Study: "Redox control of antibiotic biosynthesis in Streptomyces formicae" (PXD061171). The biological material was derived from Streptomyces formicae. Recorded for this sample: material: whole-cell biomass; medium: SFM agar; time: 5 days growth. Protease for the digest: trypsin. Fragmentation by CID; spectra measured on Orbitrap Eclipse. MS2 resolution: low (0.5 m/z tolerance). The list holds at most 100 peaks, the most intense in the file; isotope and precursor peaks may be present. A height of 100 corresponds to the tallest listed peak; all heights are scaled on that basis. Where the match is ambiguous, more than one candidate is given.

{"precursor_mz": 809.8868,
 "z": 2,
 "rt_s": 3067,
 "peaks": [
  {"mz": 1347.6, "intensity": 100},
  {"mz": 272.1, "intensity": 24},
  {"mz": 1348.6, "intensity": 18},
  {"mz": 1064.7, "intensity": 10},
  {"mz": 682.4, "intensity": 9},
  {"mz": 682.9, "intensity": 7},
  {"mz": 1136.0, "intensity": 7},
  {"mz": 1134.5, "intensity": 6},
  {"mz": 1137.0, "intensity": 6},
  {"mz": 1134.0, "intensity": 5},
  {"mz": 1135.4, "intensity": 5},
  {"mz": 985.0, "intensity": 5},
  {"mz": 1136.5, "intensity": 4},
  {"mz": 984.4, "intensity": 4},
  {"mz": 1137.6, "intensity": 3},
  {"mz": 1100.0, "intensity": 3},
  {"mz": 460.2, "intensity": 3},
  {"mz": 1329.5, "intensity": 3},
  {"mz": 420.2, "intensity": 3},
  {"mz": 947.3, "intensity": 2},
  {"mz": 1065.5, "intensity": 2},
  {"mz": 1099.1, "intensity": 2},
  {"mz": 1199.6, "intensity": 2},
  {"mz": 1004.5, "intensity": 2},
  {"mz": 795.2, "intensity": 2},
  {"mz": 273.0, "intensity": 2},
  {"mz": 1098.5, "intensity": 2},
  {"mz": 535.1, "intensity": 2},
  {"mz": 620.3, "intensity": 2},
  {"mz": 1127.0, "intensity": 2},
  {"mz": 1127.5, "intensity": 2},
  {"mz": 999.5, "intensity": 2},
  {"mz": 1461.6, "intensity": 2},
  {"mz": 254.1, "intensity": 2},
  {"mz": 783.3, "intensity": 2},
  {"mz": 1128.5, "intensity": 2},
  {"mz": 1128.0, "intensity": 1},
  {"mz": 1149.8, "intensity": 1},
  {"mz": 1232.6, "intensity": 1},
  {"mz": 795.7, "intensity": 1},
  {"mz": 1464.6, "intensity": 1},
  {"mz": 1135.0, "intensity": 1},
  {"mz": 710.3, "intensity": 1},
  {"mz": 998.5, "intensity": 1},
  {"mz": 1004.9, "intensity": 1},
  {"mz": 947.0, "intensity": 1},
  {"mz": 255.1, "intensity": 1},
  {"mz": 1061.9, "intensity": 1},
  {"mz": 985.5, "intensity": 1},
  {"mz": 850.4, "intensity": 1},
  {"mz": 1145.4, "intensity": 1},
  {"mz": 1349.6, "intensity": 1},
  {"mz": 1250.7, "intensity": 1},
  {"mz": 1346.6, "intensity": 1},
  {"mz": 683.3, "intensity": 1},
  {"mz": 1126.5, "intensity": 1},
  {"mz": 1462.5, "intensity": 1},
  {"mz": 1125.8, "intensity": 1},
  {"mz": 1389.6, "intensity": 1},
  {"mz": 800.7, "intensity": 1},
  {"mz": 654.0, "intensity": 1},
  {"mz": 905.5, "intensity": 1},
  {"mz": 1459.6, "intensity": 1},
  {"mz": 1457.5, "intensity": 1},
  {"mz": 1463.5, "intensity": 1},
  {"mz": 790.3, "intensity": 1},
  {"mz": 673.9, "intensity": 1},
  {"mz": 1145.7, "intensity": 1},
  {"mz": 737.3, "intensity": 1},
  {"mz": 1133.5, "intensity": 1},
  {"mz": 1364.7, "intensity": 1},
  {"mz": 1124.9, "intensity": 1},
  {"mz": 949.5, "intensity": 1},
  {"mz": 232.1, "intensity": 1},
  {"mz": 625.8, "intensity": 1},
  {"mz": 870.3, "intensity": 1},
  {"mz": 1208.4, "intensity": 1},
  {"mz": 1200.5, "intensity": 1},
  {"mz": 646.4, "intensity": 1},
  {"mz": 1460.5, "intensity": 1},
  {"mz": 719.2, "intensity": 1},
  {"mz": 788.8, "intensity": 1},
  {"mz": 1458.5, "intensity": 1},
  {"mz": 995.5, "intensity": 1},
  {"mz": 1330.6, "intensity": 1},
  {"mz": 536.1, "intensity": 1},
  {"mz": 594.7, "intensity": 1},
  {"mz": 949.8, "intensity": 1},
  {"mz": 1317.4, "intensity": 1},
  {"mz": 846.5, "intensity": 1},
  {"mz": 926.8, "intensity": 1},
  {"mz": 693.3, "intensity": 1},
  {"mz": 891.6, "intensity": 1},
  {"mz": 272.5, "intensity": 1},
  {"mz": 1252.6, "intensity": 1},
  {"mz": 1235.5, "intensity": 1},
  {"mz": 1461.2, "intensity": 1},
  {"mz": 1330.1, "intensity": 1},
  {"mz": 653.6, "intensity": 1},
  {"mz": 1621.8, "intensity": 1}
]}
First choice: [TMTpro]-DAEYSQFSDPR (99%)
PTMs: a TMTpro tag on the N-terminus
Chemical formula: C64[13C]7H104N16[15N]2O25
Error: -0.3 ppm
Cleavages seen: 2 of 10
Observed mass: 1617.759 Da
Peaks accounted for:
272.1 → y2
420.2 → b1
1199.6 → y10
1200.5 → y10 13C
1329.5 → b9-H2O
1347.6 → b9
1348.6 → b9 13C